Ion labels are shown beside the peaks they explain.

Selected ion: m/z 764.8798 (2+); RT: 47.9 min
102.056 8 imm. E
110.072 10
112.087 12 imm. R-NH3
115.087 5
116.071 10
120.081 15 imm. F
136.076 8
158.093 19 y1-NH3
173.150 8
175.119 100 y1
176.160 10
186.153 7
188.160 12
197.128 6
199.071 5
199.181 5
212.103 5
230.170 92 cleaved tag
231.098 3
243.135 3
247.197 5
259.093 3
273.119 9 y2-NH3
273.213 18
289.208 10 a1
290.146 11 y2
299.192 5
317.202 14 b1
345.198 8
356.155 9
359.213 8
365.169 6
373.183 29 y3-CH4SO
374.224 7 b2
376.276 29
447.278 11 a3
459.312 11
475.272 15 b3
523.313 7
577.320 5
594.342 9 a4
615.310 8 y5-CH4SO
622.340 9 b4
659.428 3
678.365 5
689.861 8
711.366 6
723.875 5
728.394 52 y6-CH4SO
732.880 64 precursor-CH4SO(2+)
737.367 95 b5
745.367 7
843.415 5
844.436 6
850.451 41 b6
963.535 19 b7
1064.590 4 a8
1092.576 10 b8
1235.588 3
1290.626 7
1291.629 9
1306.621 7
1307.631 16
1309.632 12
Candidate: [TMT6plex]-SGTFDLLEM[Oxidation]DR [firm]
Chemical formula: C62[13C]4H106N15[15N]O23S
Calculated mass: 1527.7442 Da
Error: +0.6 ppm
Intensity explained: 68%
Bond coverage: 10 of 10
Taxon: Mus musculus
Observed mass: 1527.745 Da

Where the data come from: Sampled organism(s): Mus musculus. Sample conditions: strain: C57BL/6 background; material: tibialis anterior muscle; health: mixed: healthy and Duchenne muscular dystrophy models; time: 80 weeks of age; multiplexed genotypes: wild type, mdx, mdx52 (3 mice each); fraction: IEF fraction 19. Proteolysis was carried out with trypsin. The spectra come from Q Exactive, and fragmentation was by HCD.